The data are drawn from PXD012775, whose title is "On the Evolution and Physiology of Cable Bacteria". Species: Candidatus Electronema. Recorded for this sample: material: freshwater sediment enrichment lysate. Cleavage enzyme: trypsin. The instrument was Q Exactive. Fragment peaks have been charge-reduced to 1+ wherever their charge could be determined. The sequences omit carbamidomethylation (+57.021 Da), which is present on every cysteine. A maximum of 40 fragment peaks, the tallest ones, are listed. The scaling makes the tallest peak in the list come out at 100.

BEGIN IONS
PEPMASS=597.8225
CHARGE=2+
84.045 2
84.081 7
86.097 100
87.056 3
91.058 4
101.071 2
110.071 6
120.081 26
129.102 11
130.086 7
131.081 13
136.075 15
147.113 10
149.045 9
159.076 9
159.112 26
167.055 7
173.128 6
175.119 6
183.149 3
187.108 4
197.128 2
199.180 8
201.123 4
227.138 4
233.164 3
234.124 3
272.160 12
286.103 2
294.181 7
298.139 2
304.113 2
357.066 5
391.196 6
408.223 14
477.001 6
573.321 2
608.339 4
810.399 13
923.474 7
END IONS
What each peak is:
  147.113 y(1) +K
  294.181 y(2) +F
  408.223 y(3) +N
  608.339 y(5) +TV
  810.399 y(7) +SD
  923.474 y(8) +L
  159.076 b(2) +SA
  272.160 b(3) +I
  129.102 y(1)-H2O
  130.086 y(1)-NH3
  391.196 y(3)-NH3
  131.081 a(2)
  173.128 internal LS-CO
  201.123 internal LS
  286.103 internal SDT-H2O
  304.113 internal SDT
  84.081 imm K-NH3
  86.097 imm L/I
  87.056 imm N
  120.081 imm F
Possible identities:
* SAILSDTVNFK, probability 0.99
Modifications: none
Formula: C53H87N13O18
Error: +1.0 ppm
Explained intensity: 69%
Source protein: inorganic diphosphatase (CDV28_14220, A0A521FZ73)
Neutral mass: 1193.630 Da